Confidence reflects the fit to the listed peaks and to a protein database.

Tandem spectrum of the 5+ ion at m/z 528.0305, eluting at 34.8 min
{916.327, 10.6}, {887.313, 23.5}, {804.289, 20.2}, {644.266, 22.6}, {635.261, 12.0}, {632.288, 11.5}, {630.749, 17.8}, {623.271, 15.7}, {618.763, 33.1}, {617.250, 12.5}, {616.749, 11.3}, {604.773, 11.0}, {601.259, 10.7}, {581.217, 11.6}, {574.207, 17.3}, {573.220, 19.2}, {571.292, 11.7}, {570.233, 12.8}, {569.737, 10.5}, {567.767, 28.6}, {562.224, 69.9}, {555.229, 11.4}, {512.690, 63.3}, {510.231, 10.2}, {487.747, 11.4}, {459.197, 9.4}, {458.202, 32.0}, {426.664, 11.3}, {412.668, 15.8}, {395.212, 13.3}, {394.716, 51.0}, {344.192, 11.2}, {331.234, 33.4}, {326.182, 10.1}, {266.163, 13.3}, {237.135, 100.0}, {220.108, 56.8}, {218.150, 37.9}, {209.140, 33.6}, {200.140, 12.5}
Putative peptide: VHKEC(cam)C(cam)HGDLLEC(cam)ADDRADLAK with an aluminium ion in place of three protons (+23.958 Da); the site is not settled - 40%
Precursor neutral mass: 2635.116 Da
Marked peaks: 218.150 [y2], 331.234 [y3], 394.716 [y7++], 487.747 [y9++], 567.767 [y10++], 632.288 [y11++], 237.135 [b2], 574.207 [b9++], 630.749 [b10++], 200.140 [y2-H2O], 623.271 [y11-H2O++], 916.327 [b15-NH3++], 209.140 [a2], 458.202 [internal ADDR]

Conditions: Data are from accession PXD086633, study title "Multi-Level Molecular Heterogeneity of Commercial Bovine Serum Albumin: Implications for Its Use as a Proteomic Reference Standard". Material from Bos taurus was analysed. Denatured in 6 M guanidine-HCl with DTT, alkylated with iodoacetamide, desalted, trypsin digested overnight (50:1), C18 desalted; 1 pmol analysed by nanoflow LC-MS/MS on a Q Exactive. Sample details: material: commercial serum albumin preparation; commercial source: Amersham/GE Healthcare; extract: reduced, carbamidomethylated, trypsin digest. Digest: trypsin. Precursors were fragmented using HCD; instrument: Q Exactive.